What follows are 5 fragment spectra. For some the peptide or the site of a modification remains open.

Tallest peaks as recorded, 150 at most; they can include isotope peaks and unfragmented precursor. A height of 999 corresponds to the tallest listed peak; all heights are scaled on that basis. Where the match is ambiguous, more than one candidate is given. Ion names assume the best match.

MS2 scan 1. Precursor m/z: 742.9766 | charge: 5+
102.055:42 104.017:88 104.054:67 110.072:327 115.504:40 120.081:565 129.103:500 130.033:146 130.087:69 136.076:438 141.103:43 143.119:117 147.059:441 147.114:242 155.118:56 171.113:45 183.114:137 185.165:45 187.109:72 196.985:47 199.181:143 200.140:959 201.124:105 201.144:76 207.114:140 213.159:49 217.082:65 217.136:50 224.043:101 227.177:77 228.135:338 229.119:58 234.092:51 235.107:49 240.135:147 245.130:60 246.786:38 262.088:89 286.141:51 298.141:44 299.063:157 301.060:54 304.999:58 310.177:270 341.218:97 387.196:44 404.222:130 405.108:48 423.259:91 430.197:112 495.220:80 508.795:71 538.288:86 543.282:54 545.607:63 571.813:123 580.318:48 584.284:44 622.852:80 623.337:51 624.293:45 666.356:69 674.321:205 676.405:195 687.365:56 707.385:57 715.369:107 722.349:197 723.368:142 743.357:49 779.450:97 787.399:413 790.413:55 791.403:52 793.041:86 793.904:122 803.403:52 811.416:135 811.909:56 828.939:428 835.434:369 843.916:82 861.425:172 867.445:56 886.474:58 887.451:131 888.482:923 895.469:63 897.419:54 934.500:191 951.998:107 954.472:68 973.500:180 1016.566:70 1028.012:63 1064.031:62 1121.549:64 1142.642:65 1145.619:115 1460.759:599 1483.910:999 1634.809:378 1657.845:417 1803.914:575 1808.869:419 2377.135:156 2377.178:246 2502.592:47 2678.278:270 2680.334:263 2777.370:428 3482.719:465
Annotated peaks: 147.114 y1 +K, 310.177 y2 +Y, 423.259 y3 +L, 676.405 y6 +GPV, 888.482 y8 +PD, 1016.566 y9 +K, 508.795 y9^2+, 1145.619 y10 +E, 622.852 y11^2+ +V, 687.365 y12^2+ +E, 1460.759 y13 +S, 1634.809 y14 +C[+71.0371], 545.607 y14^3+, 861.425 y15^2+ +S, 1808.869 y16 +S, 954.472 y17^2+ +V, 1028.012 y18^2+ +F, 2377.135 y21 +HNA, 793.041 y21^3+, 2678.278 y24 +GMI, 2777.370 y25 +V, 228.135 b2 +NL, 341.218 b3 +L, 722.349 b6 +EHD, 835.434 b7 +I, 934.500 b8 +V, 828.939 b15^2+, 1803.914 b16 +F, 951.998 b17^2+ +V, 129.103 y1-H2O, 130.087 y1-NH3, 200.140 a2, 185.165 int. IV-CO, 187.109 int. VS, 199.181 int. LL-CO, 201.124 int. DI-CO, 213.159 int. IV, 217.082 int. SE, 217.136 int. MI-CO, 227.177 int. LL, 229.119 int. DI, 234.092 int. SC[+71.0371]-CO, 245.130 int. MI, 262.088 int. SC[+71.0371], 495.220 int. LEHD, 102.055 Imm-E, 104.054 Imm-M, 110.072 Imm-H, 120.081 Imm-F, 136.076 Imm-Y, 201.144 a2 isotope
Plausible peptides: {"NLLEHDIVVGMIHNAFVSSC[+71.0371]SEVEKPDGPVLYK": "90%"}
Protein match: Isochorismate synthase MenF (menF, P23973) | Location: 316-348

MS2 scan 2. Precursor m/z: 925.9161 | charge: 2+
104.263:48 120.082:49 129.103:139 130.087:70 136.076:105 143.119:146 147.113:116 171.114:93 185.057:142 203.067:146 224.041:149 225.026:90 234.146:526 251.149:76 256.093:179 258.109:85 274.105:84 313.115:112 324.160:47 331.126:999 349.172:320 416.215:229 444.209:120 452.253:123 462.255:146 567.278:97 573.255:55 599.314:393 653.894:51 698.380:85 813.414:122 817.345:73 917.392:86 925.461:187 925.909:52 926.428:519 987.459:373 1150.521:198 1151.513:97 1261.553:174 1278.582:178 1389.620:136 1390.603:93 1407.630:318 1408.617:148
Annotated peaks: 147.113 y1 +K, 234.146 y2 +S, 349.172 y3 +D, 462.255 y4 +I, 599.314 y5 +H, 698.380 y6 +V, 813.414 y7 +D, 987.459 y8 +C[+71.0371], 1150.521 y9 +Y, 1278.582 y10 +Q, 1407.630 y11 +E, 203.067 b2 +DS, 274.105 b3 +A, 331.126 b4 +G, 444.209 b5 +I, 573.255 b6 +E, 129.103 y1-H2O, 130.087 y1-NH3, 1261.553 y10-NH3, 1389.620 y11-H2O, 1390.603 y11-NH3, 185.057 b2-H2O, 256.093 b3-H2O, 313.115 b4-H2O, 416.215 a5, 143.119 int. GI-CO, 171.114 int. GI, 251.149 int. HI, 258.109 int. EQ, 136.076 Imm-Y
Plausible peptides: {"DSAGIEQYC[+71.0371]DVHIDSK": "90%"}
Protein match: Uncharacterized protein YwjG (ywjG, P06629) | Location: 117-132

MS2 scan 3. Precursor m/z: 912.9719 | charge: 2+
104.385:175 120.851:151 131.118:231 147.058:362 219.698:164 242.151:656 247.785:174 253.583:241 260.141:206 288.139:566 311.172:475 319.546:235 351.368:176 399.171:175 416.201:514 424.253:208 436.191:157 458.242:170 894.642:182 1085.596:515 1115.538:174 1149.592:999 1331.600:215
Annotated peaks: 1149.592 y10, 242.151 b2 +IQ, 416.201 b3 +C[+71.0371], 1085.596 y10-CH4SO, 399.171 b3-NH3
Plausible peptides: {"IQC[+71.0371]LFPGFQLLEAM[+15.9949]K": "60%"}

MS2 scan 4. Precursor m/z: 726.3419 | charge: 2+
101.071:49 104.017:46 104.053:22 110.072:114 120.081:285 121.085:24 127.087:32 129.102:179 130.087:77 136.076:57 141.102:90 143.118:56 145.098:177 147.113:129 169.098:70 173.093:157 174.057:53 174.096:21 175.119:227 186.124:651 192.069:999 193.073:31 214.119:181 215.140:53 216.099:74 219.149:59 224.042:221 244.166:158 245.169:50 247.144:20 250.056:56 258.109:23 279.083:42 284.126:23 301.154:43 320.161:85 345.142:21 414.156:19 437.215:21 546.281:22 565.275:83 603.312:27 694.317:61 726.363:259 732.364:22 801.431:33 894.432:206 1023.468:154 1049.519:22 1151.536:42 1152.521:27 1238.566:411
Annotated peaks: 175.119 y1 +R, 437.215 y3 +FD, 565.275 y4 +Q, 694.317 y5 +E, 894.432 y7 +SI, 1023.468 y8 +E, 1151.536 y9 +Q, 1238.566 y10 +S, 214.119 b2 +NV, 301.154 b3 +S, 284.126 b3-NH3, 186.124 a2, 216.099 int. SQ, 258.109 int. QE, 345.142 int. SQE, 101.071 Imm-Q, 120.081 Imm-F, 121.085 Imm-F isotope
Plausible peptides: {"NVSQESIEQFDR": "99%"}
Precursor error: +0.3 ppm | Intensity explained: 43% | Protein match: Acetoin utilization protein AcuA (acuA, P39065) | Location: 190-201 | Residues whose order the peaks leave open: N1-V2, S6-I7, F10-D11

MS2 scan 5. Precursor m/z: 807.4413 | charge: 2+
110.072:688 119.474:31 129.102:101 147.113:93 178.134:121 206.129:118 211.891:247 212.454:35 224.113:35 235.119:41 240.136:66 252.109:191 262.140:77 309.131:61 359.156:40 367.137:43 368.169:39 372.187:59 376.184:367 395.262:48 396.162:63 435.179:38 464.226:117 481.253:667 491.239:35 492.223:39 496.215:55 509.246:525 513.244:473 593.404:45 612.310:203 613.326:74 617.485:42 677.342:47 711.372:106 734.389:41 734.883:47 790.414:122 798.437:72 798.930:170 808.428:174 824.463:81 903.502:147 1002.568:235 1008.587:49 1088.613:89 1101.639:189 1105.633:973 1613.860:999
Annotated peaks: 147.113 y1 +K, 262.140 y2 +D, 376.184 y3 +N, 513.244 y4 +H, 612.310 y5 +V, 711.372 y6 +V, 824.463 y7 +L, 1008.587 y9 +AI, 1105.633 y10 +P, 372.187 b4, 509.246 b5 +H, 677.342 b7 +PA, 790.414 b8 +I, 903.502 b9 +L, 1002.568 b10 +V, 1101.639 b11 +V, 734.389 b14^2+ +HND, 129.102 y1-H2O, 359.156 y3-NH3, 496.215 y4-NH3, 1088.613 y10-NH3, 613.326 y11-NH3^2+, 240.136 b3-H2O, 491.239 b5-H2O, 492.223 b5-NH3, 481.253 a5, 798.437 precursor-H2O^2+, 798.930 precursor-NH3^2+, 224.113 int. NH-CO, 235.119 int. HP, 252.109 int. NH, 309.131 int. GNH, 367.137 int. HND, 396.162 int. SGNH, 593.404 int. PAILVV, 110.072 Imm-H
Plausible peptides: {"LSGNHPAILVVHNDK": "99%"}
Precursor error: -0.3 ppm | Intensity explained: 76% | Protein match: Probable L-serine dehydratase, beta chain (sdaAB, O34635) | Location: 142-156 | Residues whose order the peaks leave open: L1-N4

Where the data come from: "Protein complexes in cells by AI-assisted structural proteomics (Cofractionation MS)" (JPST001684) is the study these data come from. This sample is of Bacillus subtilis subsp. subtilis str. 168 origin. The enzyme used for digestion was trypsin. Mass spectrometer: Q Exactive.